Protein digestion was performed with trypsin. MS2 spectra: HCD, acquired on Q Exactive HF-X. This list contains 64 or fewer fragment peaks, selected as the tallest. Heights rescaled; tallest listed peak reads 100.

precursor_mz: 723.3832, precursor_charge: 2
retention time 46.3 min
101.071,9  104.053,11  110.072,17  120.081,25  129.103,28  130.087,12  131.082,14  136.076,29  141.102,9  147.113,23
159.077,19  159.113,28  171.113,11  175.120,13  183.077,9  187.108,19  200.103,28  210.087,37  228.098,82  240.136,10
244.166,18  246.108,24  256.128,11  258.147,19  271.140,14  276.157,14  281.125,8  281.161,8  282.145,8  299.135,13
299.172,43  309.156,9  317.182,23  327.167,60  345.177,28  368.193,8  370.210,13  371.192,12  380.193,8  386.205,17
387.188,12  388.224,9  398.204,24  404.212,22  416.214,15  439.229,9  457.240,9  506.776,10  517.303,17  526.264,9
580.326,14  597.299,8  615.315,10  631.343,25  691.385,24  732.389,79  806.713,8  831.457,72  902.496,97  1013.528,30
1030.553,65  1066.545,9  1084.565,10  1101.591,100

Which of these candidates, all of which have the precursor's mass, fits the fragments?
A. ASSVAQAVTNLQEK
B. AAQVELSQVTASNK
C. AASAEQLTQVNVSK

A, sequence ASSVAQAVTNLQEK. Matches (b and y ions) = 15 for A, 3 for B and 2 for C.

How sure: firm, 99%
Fragment annotation:
147.113: y1
276.157: y2
404.212: y3
517.303: y4
631.343: y5
732.389: y6
831.457: y7
902.496: y8
1030.553: y9
1101.591: y10
159.077: b2
246.108: b3
345.177: b4
416.214: b5
615.315: b7
129.103: y1-H2O
130.087: y1-NH3
258.147: y2-H2O
386.205: y3-H2O
387.188: y3-NH3
1013.528: y9-NH3
506.776: y9-H2O++
1084.565: y10-NH3
228.098: b3-H2O
327.167: b4-H2O
398.204: b5-H2O
526.264: b6-H2O
597.299: b7-H2O
131.082: a2
317.182: a4
159.113: internal SV-CO
171.113: internal VA
187.108: internal SV
200.103: internal AQ
271.140: internal AQA
299.172: internal VAQ
370.210: internal VAQA
371.192: internal LQE
457.240: internal TNLQ
101.071: immonium Q